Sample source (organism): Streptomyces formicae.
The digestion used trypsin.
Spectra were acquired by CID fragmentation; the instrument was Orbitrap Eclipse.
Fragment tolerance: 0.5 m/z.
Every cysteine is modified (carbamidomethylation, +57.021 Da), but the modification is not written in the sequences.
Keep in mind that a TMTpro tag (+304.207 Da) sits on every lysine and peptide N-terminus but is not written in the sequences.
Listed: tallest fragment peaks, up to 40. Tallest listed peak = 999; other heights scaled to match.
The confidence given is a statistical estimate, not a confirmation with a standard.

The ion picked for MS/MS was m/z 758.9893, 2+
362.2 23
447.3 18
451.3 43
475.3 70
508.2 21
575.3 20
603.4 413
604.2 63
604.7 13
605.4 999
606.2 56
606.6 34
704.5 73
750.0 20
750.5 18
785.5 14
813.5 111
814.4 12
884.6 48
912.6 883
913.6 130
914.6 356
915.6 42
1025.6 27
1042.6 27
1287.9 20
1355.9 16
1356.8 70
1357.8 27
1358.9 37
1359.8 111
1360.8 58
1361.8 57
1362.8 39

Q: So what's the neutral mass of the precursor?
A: From (m/z − 1.00728) × 2 we get 1515.964 Da.

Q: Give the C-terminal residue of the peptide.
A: K (lysine).

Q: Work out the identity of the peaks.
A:
- y3+, 605.4
- b6+, 912.6
- b3+, 603.4
- y6+, 914.6
- b6+ iso1, 913.6
- b5+, 813.5
- y4+, 704.5
- b2+, 475.3
- b3+ iso1, 604.2
- y3+ iso1, 606.2
- a6+, 884.6
- y1+, 451.3
- y6+ iso1, 915.6
- y7+, 1042.6
- y7-NH3+, 1025.6
- b1+, 362.2
- y2+, 508.2
- precursor-H2O++, 750.0
- a3+, 575.3
- a2+, 447.3
- b5+ iso1, 814.4

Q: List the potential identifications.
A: GLQPLVPGK (confidence 99%)

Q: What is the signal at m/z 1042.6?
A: The ion at m/z 1042.6 is y7+, corresponding to the last 7 residues (QPLVPGK), charge 1+.

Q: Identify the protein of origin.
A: Pyruvate kinase (pyk, A0ABY3WIE9), residues 340 to 348 (other genes whose proteins hold it: 1).

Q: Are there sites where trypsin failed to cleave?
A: None were missed.